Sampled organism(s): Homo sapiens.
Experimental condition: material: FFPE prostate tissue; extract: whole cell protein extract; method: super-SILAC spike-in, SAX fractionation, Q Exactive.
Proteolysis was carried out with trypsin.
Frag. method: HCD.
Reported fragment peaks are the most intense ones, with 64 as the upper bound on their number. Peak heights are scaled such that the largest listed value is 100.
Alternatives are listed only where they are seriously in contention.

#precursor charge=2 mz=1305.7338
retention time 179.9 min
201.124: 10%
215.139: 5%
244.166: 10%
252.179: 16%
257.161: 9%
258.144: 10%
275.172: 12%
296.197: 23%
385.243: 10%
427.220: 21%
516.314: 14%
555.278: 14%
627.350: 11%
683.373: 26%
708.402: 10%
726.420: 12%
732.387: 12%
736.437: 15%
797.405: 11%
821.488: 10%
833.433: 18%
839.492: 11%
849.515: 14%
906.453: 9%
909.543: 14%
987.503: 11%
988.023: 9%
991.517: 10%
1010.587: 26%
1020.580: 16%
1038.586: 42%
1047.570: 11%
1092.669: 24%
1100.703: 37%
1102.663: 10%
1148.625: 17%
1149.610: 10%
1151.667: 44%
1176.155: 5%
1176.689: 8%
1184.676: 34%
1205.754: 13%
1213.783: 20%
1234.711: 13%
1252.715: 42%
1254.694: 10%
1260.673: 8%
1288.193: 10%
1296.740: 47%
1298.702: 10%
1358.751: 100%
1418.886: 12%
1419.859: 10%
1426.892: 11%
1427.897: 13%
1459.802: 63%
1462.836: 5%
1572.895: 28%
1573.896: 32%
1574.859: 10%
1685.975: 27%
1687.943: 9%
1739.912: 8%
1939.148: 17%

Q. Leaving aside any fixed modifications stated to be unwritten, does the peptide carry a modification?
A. No, none.

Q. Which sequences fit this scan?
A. ELPSLEQKLLTPITTLTSEQIQK
P(correct): 0.99

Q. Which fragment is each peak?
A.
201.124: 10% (int. SL)
215.139: 5% (a2)
244.166: 10% (unknown)
252.179: 16% (unknown)
257.161: 9% (y2-H2O)
258.144: 10% (y2-NH3)
275.172: 12% (y2)
296.197: 23% (unknown)
385.243: 10% (unknown)
427.220: 21% (b4)
516.314: 14% (y4)
555.278: 14% (int. PSLEQ)
627.350: 11% (y5-H2O)
683.373: 26% (int. PSLEQK)
708.402: 10% (unknown)
726.420: 12% (unknown)
732.387: 12% (y6)
736.437: 15% (unknown)
797.405: 11% (b7)
821.488: 10% (unknown)
833.433: 18% (y7)
839.492: 11% (unknown)
849.515: 14% (unknown)
906.453: 9% (unknown)
909.543: 14% (unknown)
987.503: 11% (unknown)
988.023: 9% (unknown)
991.517: 10% (unknown)
1010.587: 26% (a9)
1020.580: 16% (b9-H2O)
1038.586: 42% (b9)
1047.570: 11% (y9)
1092.669: 24% (unknown)
1100.703: 37% (unknown)
1102.663: 10% (unknown)
1148.625: 17% (y10)
1149.610: 10% (unknown)
1151.667: 44% (b10)
1176.155: 5% (y21-NH3²⁺)
1176.689: 8% (unknown)
1184.676: 34% (y21²⁺)
1205.754: 13% (unknown)
1213.783: 20% (unknown)
1234.711: 13% (b11-H2O)
1252.715: 42% (b11)
1254.694: 10% (unknown)
1260.673: 8% (unknown)
1288.193: 10% (unknown)
1296.740: 47% (precursor-H2O²⁺)
1298.702: 10% (unknown)
1358.751: 100% (y12)
1418.886: 12% (unknown)
1419.859: 10% (unknown)
1426.892: 11% (unknown)
1427.897: 13% (unknown)
1459.802: 63% (y13)
1462.836: 5% (b13)
1572.895: 28% (y14)
1573.896: 32% (y14 isotope)
1574.859: 10% (unknown)
1685.975: 27% (y15)
1687.943: 9% (unknown)
1739.912: 8% (unknown)
1939.148: 17% (unknown)

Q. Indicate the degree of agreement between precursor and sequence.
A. By calculation the m/z is 1305.7337, which means an error of +0.1 ppm.